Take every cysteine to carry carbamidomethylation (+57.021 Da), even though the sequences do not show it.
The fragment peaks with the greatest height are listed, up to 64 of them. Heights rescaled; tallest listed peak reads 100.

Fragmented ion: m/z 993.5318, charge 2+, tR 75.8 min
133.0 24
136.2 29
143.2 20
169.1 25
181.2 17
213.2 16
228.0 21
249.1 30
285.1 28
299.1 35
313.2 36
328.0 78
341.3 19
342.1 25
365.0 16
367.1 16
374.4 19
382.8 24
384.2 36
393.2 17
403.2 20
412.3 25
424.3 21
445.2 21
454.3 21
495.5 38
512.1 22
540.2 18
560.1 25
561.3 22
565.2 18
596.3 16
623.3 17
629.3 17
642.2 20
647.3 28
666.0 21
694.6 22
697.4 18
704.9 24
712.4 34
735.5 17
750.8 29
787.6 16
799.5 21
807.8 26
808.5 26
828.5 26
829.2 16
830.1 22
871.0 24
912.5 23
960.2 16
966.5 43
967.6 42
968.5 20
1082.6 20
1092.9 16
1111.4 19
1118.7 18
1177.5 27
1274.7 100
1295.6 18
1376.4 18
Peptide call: LGAAVQATPGPEIYAALESK, fairly confident, 90%
PTMs: none; Monoisotopic mass: 1985.0470 Da; Precursor error: +1.1 ppm; Explained intensity: 22%; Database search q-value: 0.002; Measured neutral mass: 1985.049 Da; Order not shown by the fragments: L1-A4, A7-T8, G10-K20
Annotated peaks:
immonium Y 136.2
a2 143.2
a4 285.1
b4 313.2
a5 384.2
b5 412.3
b6 540.2
b8 712.4
y11 1177.5
y12 1274.7

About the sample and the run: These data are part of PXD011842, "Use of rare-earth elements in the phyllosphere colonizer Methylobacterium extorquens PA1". Taxon: Methylorubrum extorquens PA1. The sample: strain: PA1; material: bacterial cells. Proteins were digested with trypsin. Peptides were fragmented with HCD and the spectra were recorded on Orbitrap Fusion. Expect fragment mass errors of up to 0.5 m/z.